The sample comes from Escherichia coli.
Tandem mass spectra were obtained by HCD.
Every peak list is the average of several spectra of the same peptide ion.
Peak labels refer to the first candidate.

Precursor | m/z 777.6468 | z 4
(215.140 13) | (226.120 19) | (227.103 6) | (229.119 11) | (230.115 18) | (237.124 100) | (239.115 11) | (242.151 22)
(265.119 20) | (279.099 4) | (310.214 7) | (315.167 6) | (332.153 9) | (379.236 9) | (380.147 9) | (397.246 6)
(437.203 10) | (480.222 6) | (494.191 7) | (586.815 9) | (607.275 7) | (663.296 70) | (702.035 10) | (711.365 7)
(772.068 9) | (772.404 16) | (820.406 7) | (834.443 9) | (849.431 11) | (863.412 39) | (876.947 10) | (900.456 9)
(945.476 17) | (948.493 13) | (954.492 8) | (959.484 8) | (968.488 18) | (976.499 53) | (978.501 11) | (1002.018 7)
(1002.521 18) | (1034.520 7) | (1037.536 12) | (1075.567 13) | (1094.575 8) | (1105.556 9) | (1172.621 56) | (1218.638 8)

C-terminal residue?
R, arginine.

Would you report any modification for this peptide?
No, none to report.

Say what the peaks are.
437.203 y3, 663.296 y5, 332.153 y5²⁺, 863.412 y7, 976.499 y8, 1075.567 y9, 1172.621 y10, 586.815 y10²⁺, 820.406 y14²⁺, 876.947 y15²⁺, 945.476 y16²⁺, 1002.018 y17²⁺, 1037.536 y18²⁺, 834.443 y22³⁺, 948.493 y25³⁺, 265.119 b2, 380.147 b3, 494.191 b4, 607.275 b5, 1034.520 b9, 1105.556 b10, 1218.638 b11, 849.431 b15²⁺, 968.488 b17²⁺, 711.365 b19³⁺, 978.501 b26³⁺, 237.124 a2, 227.103 int(PE), 239.115 int(TH), 279.099 int(YD), 310.214 int(PVL), 315.167 int(ADK), 397.246 int(PVLS), 480.222 int(HLND)

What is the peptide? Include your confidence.
TYDNLADKIAIHLNDTHPVLSIPEMMR
Certainty: confident

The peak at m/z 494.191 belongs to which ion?
The peak at m/z 494.191 belongs to b4, i.e. the first 4 residues (TYDN), charge 1+.